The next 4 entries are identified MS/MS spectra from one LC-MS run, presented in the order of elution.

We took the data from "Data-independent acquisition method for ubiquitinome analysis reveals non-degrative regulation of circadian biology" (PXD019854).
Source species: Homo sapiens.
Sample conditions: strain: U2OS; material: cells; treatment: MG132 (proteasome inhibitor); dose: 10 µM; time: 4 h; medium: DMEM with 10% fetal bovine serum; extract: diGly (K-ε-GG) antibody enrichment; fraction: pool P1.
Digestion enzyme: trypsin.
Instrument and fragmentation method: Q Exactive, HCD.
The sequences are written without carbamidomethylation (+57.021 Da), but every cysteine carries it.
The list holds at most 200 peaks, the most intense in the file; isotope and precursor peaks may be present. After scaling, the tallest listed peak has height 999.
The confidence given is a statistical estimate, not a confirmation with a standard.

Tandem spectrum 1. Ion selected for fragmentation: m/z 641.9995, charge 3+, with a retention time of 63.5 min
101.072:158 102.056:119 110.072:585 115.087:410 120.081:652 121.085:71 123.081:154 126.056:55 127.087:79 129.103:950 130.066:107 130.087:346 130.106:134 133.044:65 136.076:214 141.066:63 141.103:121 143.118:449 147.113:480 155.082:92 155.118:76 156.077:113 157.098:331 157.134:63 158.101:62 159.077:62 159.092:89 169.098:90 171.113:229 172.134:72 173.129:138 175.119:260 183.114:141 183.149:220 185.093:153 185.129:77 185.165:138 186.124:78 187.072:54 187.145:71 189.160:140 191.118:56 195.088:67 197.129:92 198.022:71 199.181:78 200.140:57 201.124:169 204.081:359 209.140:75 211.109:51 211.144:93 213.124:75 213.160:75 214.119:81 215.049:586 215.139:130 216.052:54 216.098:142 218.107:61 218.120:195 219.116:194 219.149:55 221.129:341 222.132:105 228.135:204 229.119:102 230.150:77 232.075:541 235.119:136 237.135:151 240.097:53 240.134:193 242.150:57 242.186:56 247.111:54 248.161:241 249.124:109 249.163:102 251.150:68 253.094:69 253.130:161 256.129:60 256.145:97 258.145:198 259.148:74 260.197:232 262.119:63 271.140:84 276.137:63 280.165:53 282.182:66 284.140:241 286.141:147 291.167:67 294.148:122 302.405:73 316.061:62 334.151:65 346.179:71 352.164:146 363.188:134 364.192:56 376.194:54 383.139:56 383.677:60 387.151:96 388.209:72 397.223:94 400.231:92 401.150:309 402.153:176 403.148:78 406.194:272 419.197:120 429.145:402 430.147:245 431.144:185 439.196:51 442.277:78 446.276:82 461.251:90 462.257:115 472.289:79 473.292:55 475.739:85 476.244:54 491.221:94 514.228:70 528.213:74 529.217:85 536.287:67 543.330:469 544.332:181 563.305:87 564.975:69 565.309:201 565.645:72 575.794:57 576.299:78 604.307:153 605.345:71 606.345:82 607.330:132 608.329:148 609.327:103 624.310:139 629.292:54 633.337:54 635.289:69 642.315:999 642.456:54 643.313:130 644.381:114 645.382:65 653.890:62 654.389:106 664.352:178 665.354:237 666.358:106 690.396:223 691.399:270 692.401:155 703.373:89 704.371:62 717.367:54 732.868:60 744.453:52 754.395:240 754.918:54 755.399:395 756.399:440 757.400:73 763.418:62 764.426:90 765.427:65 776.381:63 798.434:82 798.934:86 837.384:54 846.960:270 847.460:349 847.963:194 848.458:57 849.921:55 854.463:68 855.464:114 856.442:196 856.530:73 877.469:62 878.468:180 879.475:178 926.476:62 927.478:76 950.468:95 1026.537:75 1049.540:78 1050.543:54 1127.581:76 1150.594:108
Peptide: ACPSSDK[GG]HALVTPWLK
Assignment confidence: very likely
Formula: C85H134N24O25S
Monoisotopic mass: 1922.9673 Da
Neutral mass: 1922.977 Da
Fragment matches:
m/z 147.113: y1 +K
m/z 260.197: y2 +L
m/z 446.276: y3 +W
m/z 543.330: y4 +P
m/z 644.381: y5 +T
m/z 856.530: y7 +LV
m/z 653.890: y10^2 +K[GG]HA
m/z 754.918: y12^2 +SD
m/z 798.434: y13^2 +S
m/z 846.960: y14^2 +P
m/z 564.975: y14^3
m/z 232.075: b2 +AC
m/z 129.103: y1-H2O
m/z 130.087: y1-NH3
m/z 242.186: y2-H2O
m/z 204.081: a2
m/z 110.072: imm(H)
m/z 133.044: imm(C(cam))
m/z 159.092: imm(W)
m/z 130.106: y1-H2O 13C
m/z 544.332: y4 13C
m/z 645.382: y5 13C
m/z 798.934: y13^2 13C
m/z 847.460: y14^2 13C
m/z 847.963: y14^2 13C2
m/z 848.458: y14^2 13C3

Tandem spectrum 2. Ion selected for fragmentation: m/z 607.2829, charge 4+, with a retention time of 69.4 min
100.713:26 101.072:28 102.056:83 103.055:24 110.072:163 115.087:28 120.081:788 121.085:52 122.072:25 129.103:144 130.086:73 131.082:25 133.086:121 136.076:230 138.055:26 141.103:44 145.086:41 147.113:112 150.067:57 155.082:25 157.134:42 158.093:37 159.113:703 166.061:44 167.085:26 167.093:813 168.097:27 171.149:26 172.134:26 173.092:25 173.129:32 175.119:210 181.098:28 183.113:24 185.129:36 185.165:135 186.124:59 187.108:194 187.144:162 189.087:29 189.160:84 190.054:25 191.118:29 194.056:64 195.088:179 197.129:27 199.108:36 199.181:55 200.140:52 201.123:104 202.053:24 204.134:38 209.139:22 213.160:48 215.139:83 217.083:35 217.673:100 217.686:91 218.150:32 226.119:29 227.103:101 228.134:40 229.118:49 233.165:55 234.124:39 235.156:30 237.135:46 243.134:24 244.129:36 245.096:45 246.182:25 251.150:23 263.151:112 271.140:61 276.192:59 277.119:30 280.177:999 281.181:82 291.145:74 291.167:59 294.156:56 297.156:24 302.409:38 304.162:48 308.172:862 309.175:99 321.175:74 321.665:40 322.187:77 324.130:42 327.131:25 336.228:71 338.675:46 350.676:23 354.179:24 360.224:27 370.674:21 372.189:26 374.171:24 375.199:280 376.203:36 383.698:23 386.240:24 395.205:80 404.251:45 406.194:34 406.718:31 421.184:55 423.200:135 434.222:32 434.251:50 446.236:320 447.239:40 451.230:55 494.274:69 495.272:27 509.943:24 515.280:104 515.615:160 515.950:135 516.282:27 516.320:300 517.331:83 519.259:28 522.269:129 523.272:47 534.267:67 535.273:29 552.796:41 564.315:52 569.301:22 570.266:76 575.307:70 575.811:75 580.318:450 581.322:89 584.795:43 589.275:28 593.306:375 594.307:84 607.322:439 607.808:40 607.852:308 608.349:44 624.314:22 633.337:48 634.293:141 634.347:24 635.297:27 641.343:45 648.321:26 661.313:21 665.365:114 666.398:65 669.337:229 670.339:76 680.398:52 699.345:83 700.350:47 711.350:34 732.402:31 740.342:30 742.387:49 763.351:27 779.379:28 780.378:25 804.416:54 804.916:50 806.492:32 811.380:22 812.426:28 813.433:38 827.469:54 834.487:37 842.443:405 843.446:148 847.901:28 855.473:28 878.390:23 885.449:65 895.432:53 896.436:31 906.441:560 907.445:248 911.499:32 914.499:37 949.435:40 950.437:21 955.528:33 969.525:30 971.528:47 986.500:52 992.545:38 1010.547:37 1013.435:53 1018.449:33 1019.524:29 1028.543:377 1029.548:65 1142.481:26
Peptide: VEGHVFPEFK[GG]ESDAM[Oxidation]FAAER
Assignment confidence: near certain
Formula: C107H156N28O35S
Monoisotopic mass: 2425.1009 Da
Neutral mass: 2425.102 Da
Fragment matches:
m/z 175.119: y1 +R
m/z 304.162: y2 +E
m/z 375.199: y3 +A
m/z 446.236: y4 +A
m/z 593.306: y5 +F
m/z 297.156: y5^2
m/z 740.342: y6 +M[Oxidation]
m/z 370.674: y6^2
m/z 811.380: y7 +A
m/z 406.194: y7^2
m/z 1013.435: y9 +SD
m/z 1142.481: y10 +E
m/z 229.118: b2 +VE
m/z 423.200: b4 +GH
m/z 522.269: b5 +V
m/z 669.337: b6 +F
m/z 383.698: b7^2 +P
m/z 895.432: b8 +E
m/z 158.093: y1-NH3
m/z 338.675: y6-CH4SO^2
m/z 949.435: y9-CH4SO
m/z 201.123: a2
m/z 395.205: a4
m/z 494.274: a5
m/z 641.343: a6
m/z 294.156: int. GHV
m/z 324.130: int. EGH
m/z 374.171: int. FPE
m/z 519.259: int. EFK[GG]
m/z 102.056: imm(E)
m/z 110.072: imm(H)
m/z 120.081: imm(F)
m/z 121.085: imm(F) 13C
m/z 376.203: y3 13C
m/z 447.239: y4 13C
m/z 495.272: a5 13C
m/z 523.272: b5 13C
m/z 594.307: y5 13C
m/z 670.339: b6 13C
m/z 896.436: b8 13C
m/z 950.437: y9-CH4SO 13C
Looks chimeric with: LVARPEPATGYTLEFR, charge 3, m/z 607.33; its peaks: b2 213.160, y2 322.187, y3 451.230, y4 564.315, y5 665.365, b6 666.398, b8 834.487, y7 885.449, y8 986.500

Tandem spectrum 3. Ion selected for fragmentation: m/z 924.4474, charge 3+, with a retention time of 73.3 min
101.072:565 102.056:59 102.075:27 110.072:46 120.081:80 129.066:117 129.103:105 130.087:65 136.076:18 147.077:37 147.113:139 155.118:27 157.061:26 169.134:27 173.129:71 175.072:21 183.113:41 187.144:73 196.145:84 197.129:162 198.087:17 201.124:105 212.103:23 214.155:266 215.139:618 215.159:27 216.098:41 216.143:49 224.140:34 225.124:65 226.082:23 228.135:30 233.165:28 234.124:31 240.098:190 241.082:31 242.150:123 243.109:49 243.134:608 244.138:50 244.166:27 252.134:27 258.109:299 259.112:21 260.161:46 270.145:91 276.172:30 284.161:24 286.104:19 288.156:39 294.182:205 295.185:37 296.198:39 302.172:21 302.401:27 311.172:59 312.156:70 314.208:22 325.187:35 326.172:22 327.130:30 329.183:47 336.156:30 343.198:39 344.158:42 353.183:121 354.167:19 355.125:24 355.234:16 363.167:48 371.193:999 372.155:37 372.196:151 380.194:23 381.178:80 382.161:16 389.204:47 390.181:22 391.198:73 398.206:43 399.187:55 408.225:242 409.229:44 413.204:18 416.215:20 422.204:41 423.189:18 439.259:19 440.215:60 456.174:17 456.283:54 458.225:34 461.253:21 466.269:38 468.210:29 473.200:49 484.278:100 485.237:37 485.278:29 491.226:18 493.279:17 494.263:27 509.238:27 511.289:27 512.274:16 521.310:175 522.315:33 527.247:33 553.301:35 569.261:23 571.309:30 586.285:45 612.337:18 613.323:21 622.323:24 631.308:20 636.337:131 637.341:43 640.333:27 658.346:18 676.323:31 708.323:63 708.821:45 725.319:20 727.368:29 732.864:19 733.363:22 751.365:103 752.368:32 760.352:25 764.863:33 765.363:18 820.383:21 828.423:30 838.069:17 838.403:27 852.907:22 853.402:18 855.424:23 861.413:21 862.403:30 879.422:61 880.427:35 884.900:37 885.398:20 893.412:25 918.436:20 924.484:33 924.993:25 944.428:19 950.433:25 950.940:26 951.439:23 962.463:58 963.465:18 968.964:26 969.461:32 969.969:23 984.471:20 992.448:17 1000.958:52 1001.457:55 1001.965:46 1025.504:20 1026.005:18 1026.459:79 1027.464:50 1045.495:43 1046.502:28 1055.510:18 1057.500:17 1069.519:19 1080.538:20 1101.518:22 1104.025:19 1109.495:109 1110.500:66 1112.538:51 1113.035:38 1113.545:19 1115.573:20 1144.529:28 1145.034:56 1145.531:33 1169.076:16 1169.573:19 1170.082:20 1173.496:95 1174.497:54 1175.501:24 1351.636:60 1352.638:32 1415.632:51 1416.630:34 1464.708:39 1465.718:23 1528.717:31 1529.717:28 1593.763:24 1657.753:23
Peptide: IEQISSITNQELK[GG]M[Oxidation]M[Oxidation]QDDLNFK
Assignment confidence: near certain
Formula: C116H191N31O43S2
Monoisotopic mass: 2770.3153 Da
Neutral mass: 2770.320 Da
Fragment matches:
m/z 147.113: y1 +K
m/z 294.182: y2 +F
m/z 408.225: y3 +N
m/z 521.310: y4 +L
m/z 636.337: y5 +D
m/z 751.365: y6 +D
m/z 879.422: y7 +Q
m/z 440.215: y7^2
m/z 1026.459: y8 +M[Oxidation]
m/z 1173.496: y9 +M[Oxidation]
m/z 1415.632: y10 +K[GG]
m/z 708.323: y10^2
m/z 1528.717: y11 +L
m/z 764.863: y11^2
m/z 1657.753: y12 +E
m/z 893.412: y13^2 +Q
m/z 950.433: y14^2 +N
m/z 1000.958: y15^2 +T
m/z 1057.500: y16^2 +I
m/z 1144.529: y18^2 +SS
m/z 243.134: b2 +IE
m/z 371.193: b3 +Q
m/z 484.278: b4 +I
m/z 571.309: b5 +S
m/z 658.346: b6 +S
m/z 129.103: y1-H2O
m/z 130.087: y1-NH3
m/z 276.172: y2-H2O
m/z 391.198: y3-NH3
m/z 861.413: y7-H2O
m/z 862.403: y7-NH3
m/z 962.463: y8-CH4SO
m/z 1109.495: y9-CH4SO
m/z 1351.636: y10-CH4SO
m/z 676.323: y10-CH4SO^2
m/z 732.864: y11-CH4SO^2
m/z 1593.763: y12-CH4SO
m/z 820.383: y12-H2O^2
m/z 884.900: y13-NH3^2
m/z 968.964: y15-CH4SO^2
m/z 992.448: y15-NH3^2
m/z 1025.504: y16-CH4SO^2
m/z 1112.538: y18-CH4SO^2
m/z 225.124: b2-H2O
m/z 353.183: b3-H2O
m/z 354.167: b3-NH3
m/z 466.269: b4-H2O
m/z 553.301: b5-H2O
m/z 640.333: b6-H2O
m/z 215.139: a2
m/z 343.198: a3
m/z 456.283: a4
m/z 918.436: precursor-H2O^3
m/z 147.077: int. SS-CO
m/z 157.061: int. SS-H2O
m/z 173.129: int. IS-CO
m/z 175.072: int. SS
m/z 183.113: int. IS-H2O
m/z 198.087: int. TN-H2O
m/z 201.124: int. IS
m/z 214.155: int. QI-CO
m/z 216.098: int. TN
m/z 228.135: int. LN
m/z 240.098: int. EQ-H2O
m/z 242.150: int. QI
m/z 243.109: int. NQ
m/z 258.109: int. EQ
m/z 270.145: int. ISS-H2O
m/z 284.161: int. SIT-H2O
m/z 288.156: int. ISS
m/z 302.172: int. SIT
m/z 311.172: int. QIS-H2O
m/z 329.183: int. QIS
m/z 344.158: int. TNQ
m/z 372.155: int. NQE
m/z 389.204: int. SSIT
m/z 390.181: int. K[GG]M[Oxidation]
m/z 416.215: int. QISS
m/z 458.225: int. EQIS
m/z 473.200: int. TNQE
m/z 485.237: int. NQEL
m/z 101.072: imm(Q)
m/z 102.056: imm(E)
m/z 120.081: imm(F)
m/z 102.075: imm(Q) 13C
m/z 215.159: int. QI-CO 13C
m/z 216.143: a2 13C
m/z 244.138: b2 13C
m/z 259.112: int. EQ 13C
m/z 295.185: y2 13C
m/z 372.196: b3 13C
m/z 409.229: y3 13C
m/z 485.278: b4 13C
m/z 522.315: y4 13C
m/z 637.341: y5 13C
m/z 708.821: y10^2 13C
m/z 733.363: y11-CH4SO^2 13C
m/z 752.368: y6 13C
m/z 765.363: y11^2 13C
m/z 880.427: y7 13C
m/z 885.398: y13-NH3^2 13C
m/z 950.940: y14^2 13C
m/z 951.439: y14^2 13C2
m/z 963.465: y8-CH4SO 13C
m/z 969.461: y15-CH4SO^2 13C
m/z 969.969: y15-CH4SO^2 13C2
m/z 1001.457: y15^2 13C
m/z 1001.965: y15^2 13C2
m/z 1026.005: y16-CH4SO^2 13C
m/z 1027.464: y8 13C
m/z 1110.500: y9-CH4SO 13C
m/z 1113.035: y18-CH4SO^2 13C
m/z 1113.545: y18-CH4SO^2 13C2
m/z 1145.034: y18^2 13C
m/z 1145.531: y18^2 13C2
m/z 1174.497: y9 13C
m/z 1175.501: y9 13C2
m/z 1352.638: y10-CH4SO 13C
m/z 1416.630: y10 13C
m/z 1529.717: y11 13C

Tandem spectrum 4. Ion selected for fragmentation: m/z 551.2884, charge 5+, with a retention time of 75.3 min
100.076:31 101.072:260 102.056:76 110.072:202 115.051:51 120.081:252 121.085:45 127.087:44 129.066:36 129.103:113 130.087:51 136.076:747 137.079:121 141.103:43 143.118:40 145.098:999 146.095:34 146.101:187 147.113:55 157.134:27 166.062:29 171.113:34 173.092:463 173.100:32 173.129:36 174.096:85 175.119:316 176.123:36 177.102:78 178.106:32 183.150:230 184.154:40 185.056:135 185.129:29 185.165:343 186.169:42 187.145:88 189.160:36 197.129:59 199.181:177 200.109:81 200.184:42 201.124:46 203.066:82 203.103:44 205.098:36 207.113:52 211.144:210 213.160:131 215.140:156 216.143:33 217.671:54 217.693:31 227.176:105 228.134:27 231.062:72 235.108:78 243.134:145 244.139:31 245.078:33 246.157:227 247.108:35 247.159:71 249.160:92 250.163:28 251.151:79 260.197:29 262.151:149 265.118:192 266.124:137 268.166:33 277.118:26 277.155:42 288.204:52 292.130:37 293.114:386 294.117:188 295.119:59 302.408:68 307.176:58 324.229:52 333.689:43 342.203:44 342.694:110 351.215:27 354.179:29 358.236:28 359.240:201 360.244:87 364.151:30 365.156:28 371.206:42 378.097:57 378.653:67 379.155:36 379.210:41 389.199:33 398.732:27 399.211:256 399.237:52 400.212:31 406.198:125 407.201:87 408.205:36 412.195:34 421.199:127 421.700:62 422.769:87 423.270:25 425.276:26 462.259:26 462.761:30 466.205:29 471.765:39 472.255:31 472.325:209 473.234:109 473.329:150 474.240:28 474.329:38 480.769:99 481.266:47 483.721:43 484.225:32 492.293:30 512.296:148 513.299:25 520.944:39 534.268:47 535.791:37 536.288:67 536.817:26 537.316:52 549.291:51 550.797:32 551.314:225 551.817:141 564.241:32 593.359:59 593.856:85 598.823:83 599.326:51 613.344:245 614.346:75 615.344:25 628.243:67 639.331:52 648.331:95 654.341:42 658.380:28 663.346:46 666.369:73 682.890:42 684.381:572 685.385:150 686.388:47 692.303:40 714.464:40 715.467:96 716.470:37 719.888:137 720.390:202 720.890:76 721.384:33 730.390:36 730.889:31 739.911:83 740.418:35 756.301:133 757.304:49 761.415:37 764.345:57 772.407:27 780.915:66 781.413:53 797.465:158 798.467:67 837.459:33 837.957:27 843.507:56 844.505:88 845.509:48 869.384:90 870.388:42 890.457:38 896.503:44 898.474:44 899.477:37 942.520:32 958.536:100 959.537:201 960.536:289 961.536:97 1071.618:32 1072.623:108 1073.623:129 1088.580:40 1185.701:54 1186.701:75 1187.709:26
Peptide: DDM[Oxidation]IHQLPLLTEK[GG]QYIATIHSR
Assignment confidence: near certain
Formula: C120H194N34O38S
Monoisotopic mass: 2751.4014 Da
Neutral mass: 2751.406 Da
Fragment matches:
m/z 175.119: y1 +R
m/z 262.151: y2 +S
m/z 399.211: y3 +H
m/z 200.109: y3^2
m/z 512.296: y4 +I
m/z 613.344: y5 +T
m/z 307.176: y5^2
m/z 684.381: y6 +A
m/z 342.694: y6^2
m/z 797.465: y7 +I
m/z 399.237: y7^2
m/z 960.536: y8 +Y
m/z 480.769: y8^2
m/z 1088.580: y9 +Q
m/z 730.390: y11^2 +EK[GG]
m/z 780.915: y12^2 +T
m/z 520.944: y12^3
m/z 837.459: y13^2 +L
m/z 942.520: y15^2 +PL
m/z 231.062: b2 +DD
m/z 378.097: b3 +M[Oxidation]
m/z 628.243: b5 +IH
m/z 756.301: b6 +Q
m/z 378.653: b6^2
m/z 869.384: b7 +L
m/z 483.721: b8^2 +P
m/z 244.139: y2-H2O
m/z 333.689: y6-H2O^2
m/z 471.765: y8-H2O^2
m/z 472.255: y8-NH3^2
m/z 535.791: y9-H2O^2
m/z 536.288: y9-NH3^2
m/z 564.241: b5-CH4SO
m/z 692.303: b6-CH4SO
m/z 203.066: a2
m/z 324.229: int. LPL
m/z 379.210: int. IHQ
m/z 425.276: int. PLLT
m/z 473.234: int. TEK[GG]
m/z 492.293: int. IHQL
m/z 534.268: int. K[GG]QY
m/z 101.072: imm(Q)
m/z 102.056: imm(E)
m/z 110.072: imm(H)
m/z 136.076: imm(Y)
m/z 137.079: imm(Y) 13C
m/z 176.123: y1 13C
m/z 379.155: b6^2 13C
m/z 400.212: y3 13C
m/z 474.240: int. TEK[GG] 13C
m/z 484.225: b8^2 13C
m/z 513.299: y4 13C
m/z 614.346: y5 13C
m/z 615.344: y5 13C2
m/z 685.385: y6 13C
m/z 686.388: y6 13C2
m/z 730.889: y11^2 13C
m/z 757.304: b6 13C
m/z 781.413: y12^2 13C
m/z 798.467: y7 13C
m/z 837.957: y13^2 13C
m/z 870.388: b7 13C
m/z 961.536: y8 13C